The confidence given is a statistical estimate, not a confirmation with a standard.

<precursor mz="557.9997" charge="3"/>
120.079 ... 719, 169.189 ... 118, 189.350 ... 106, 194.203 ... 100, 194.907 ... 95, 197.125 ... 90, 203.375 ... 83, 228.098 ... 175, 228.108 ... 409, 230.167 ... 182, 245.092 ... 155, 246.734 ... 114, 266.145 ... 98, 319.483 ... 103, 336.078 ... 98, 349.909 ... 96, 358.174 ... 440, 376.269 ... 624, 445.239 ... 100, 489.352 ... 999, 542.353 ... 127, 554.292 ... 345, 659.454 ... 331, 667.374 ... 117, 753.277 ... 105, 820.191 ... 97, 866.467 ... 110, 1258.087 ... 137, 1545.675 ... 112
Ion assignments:
120.08  Imm-F
197.13  int(PV)
230.17  whole tag
245.09  b2
358.17  b3
376.27  y1
489.35  y2
554.29  b5
659.45  y4
667.37  b6
866.47  b8
Sequence: M[+15.9949]PIPVIQAFGILK[+229.1629]
Est. probability: 0.95
PTMs: oxidation on M1 and a TMT 6/10/11-plex tag on K13 | Theoretical neutral mass: 1670.9996 Da | Share of listed intensity explained: 64% | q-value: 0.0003 | Source protein: Fumarate hydratase, mitochondrial (Fh, P97807) | Location: 85-97 | Organism: Mus musculus

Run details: The sample under study is from Mus musculus. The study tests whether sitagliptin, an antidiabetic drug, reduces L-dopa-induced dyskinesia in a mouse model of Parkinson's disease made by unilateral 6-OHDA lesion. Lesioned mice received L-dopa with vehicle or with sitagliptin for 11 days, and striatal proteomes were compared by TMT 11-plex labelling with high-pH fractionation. Experimental condition: run type: fraction series; material: striatum; mixed conditions: vehicle + L-dopa and sitagliptin + L-dopa; fraction: fraction 09. Peptides were produced with trypsin as the protease. Instrument = Orbitrap Exploris 240; fragmentation = HCD.